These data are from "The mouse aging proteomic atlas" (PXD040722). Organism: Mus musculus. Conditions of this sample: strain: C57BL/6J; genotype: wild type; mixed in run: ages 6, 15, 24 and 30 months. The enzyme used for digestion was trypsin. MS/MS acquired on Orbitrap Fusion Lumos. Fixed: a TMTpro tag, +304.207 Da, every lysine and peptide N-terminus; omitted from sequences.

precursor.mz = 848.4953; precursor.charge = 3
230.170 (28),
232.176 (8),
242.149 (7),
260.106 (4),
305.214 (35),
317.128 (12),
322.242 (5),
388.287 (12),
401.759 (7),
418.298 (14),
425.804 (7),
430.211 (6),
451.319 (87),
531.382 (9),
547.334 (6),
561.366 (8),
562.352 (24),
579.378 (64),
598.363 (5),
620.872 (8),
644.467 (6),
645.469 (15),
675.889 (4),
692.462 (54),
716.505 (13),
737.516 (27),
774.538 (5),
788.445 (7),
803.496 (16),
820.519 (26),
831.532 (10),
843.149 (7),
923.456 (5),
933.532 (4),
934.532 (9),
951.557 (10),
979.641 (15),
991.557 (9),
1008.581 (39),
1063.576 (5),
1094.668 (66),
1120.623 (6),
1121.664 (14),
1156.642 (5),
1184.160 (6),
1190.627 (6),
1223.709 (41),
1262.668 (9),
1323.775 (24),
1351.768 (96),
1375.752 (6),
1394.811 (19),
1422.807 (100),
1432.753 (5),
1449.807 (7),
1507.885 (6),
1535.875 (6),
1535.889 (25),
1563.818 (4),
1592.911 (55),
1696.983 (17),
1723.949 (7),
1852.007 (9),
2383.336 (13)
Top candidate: KIEDEQALGMQLQK (high)
Formula: C93[13C]21H194N22[15N]6O33S; Theoretical neutral mass: 2542.4610 Da; Intensity explained: 78%; Bond coverage: 13 of 13; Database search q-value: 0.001; Peptide ends: one end was not made by the enzyme; Stretches of unproven order: none
Peak identities: internal QL 242.149, internal MQ 260.106, cleaved tag 305.214, internal GMQ 317.128, b2 2+ 425.804, internal LGMQ 430.211, y1 451.319, y2-H2O 561.366, y2-NH3 562.352, y2 579.378, y3 692.462, b1 737.516, b9-NH3 2+ 788.445, y4-NH3 803.496, y4 820.519, y5-NH3 934.532, y5 951.557, b3 979.641, y6-NH3 991.557, y6 1008.581, b4 1094.668, y7 1121.664, b5 1223.709, a6 1323.775, b6 1351.768, a7 1394.811, b7 1422.807, y10 1449.807, a8 1507.885, b8 1535.889, b9 1592.911, b10 1723.949, b11 1852.007